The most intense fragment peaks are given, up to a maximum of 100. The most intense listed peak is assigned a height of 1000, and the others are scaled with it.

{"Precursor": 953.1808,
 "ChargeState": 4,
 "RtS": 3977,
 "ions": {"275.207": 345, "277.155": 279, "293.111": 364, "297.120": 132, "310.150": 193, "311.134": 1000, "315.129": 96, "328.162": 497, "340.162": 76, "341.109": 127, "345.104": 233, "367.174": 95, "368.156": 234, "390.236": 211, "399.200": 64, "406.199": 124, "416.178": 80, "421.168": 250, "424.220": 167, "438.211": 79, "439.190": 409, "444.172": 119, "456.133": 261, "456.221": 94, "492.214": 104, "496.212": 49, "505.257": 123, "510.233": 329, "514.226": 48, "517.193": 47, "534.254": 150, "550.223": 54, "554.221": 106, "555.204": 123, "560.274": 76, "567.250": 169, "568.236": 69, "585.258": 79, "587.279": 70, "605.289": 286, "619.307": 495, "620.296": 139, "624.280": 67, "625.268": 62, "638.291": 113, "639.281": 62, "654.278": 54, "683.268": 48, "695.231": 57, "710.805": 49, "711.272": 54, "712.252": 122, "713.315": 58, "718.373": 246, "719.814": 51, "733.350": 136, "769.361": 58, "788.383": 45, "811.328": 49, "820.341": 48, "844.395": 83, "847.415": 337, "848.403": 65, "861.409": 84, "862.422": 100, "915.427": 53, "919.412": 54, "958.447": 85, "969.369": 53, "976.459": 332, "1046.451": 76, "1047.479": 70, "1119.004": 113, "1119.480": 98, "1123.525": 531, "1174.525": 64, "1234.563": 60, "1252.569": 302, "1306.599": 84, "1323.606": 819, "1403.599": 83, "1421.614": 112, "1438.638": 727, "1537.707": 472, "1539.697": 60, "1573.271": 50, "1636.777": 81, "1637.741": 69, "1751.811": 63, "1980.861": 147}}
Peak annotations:
| m/z | ion |
|---|---|
| 275.21 | y2+ |
| 277.16 | b2+ |
| 293.11 | internal-YE |
| 297.12 | internal-GEQ-H2O |
| 310.15 | y5++ |
| 315.13 | internal-GEQ |
| 328.16 | internal-QAQ |
| 345.10 | internal-NDD |
| 390.24 | y3+ |
| 399.20 | internal-AQQA |
| 406.20 | b3+ |
| 444.17 | internal-NDDV |
| 456.22 | internal-QAQQ |
| 505.26 | y4+ |
| 534.25 | b4+ |
| 587.28 | b5-H2O+ |
| 605.29 | b5+ |
| 619.31 | y5+ |
| 710.81 | y12-H2O++ |
| 718.37 | y6+ |
| 719.81 | y12++ |
| 733.35 | b6+ |
| 769.36 | y13++ |
| 844.40 | b7-NH3+ |
| 847.42 | y7+ |
| 861.41 | b7+ |
| 915.43 | b8-NH3+ |
| 958.45 | y8-H2O+ |
| 976.46 | y8+ |
| 1046.45 | y18-NH3++ |
| 1119.00 | y20++ |
| 1123.53 | y9+ |
| 1174.53 | y21-NH3++ |
| 1234.56 | y10-H2O+ |
| 1252.57 | y10+ |
| 1306.60 | y11-NH3+ |
| 1323.61 | y11+ |
| 1421.61 | y12-NH3+ |
| 1438.64 | y12+ |
| 1537.71 | y13+ |
| 1636.78 | y14+ |
| 1751.81 | y15+ |
| 1980.86 | y17+ |
Putative IDs:
#1 LYEQAQQAQQAGEQGAQNDDVVDAEFEEVNDDKK (0.99)
PTMs: none | Elemental formula: C158H241N45O65 | Monoisotopic mass: 3808.6936 Da | Mass error: +0.1 ppm | Share of listed intensity explained: 61% | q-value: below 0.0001 | Protein: Chaperone protein DnaK (dnaK, P05646) | Taxon: Priestia megaterium | Observed mass: 3808.694 Da | Order taken from the database: L1-Y2, A8-Q14, G15-Q17, N18-D19

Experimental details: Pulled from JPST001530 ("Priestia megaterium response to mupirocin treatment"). The sample is from Priestia megaterium NBRC 15308 = ATCC 14581. Experimental condition: strain: NBRC 15308 (ATCC 14581). The digestion used trypsin. Recorded on Q Exactive.